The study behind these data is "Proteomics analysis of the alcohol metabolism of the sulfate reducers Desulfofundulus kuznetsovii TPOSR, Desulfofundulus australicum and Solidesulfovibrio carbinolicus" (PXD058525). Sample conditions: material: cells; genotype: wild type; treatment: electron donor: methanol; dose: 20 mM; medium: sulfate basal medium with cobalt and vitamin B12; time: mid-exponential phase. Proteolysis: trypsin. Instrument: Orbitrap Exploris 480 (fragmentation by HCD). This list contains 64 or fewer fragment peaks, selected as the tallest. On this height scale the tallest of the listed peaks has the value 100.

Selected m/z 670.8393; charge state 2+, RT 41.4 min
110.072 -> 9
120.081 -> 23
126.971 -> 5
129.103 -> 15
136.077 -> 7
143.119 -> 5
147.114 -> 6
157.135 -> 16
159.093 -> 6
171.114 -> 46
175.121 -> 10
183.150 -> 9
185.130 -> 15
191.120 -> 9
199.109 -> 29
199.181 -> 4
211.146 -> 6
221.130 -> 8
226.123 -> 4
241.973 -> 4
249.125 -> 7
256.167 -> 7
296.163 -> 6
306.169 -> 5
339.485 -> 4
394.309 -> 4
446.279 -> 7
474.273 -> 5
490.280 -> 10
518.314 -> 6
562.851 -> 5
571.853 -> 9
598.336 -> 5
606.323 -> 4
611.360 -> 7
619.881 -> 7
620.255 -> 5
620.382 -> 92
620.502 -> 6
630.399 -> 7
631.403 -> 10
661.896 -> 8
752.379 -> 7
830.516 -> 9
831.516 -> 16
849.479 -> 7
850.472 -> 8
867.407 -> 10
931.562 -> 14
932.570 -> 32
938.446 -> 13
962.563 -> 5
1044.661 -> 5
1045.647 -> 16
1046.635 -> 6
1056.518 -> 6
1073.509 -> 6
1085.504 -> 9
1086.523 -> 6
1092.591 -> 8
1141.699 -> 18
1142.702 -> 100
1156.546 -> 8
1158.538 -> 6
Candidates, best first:
1. ALAFADFDAFPR (prob. 99%)
Elemental formula: C64H89N15O17; Calculated monoisotopic mass: 1339.6561 Da; Error: +5.9 ppm; Explained intensity: 18%; Backbone bonds with an ion: 7 of 11; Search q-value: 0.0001; Observed mass: 1339.664 Da; Residues the ladder does not order: A1-L2, F7-D8, A9-P11
Assignments: 120.081 F immonium, 157.135 a2, 175.121 y1, 185.130 b2, 256.167 b3, 446.279 a5, 474.273 b5, 490.280 y4, 752.379 y6, 867.407 y7, 938.446 y8, 1085.504 y9, 1156.546 y10
Probable co-eluting peptide: TPPLTSILAGITR, 2+, precursor 670.41. Ions: 199.109 b2, 296.163 b3, 630.399 y6, 830.516 y8, 931.562 y9, 1141.699 y11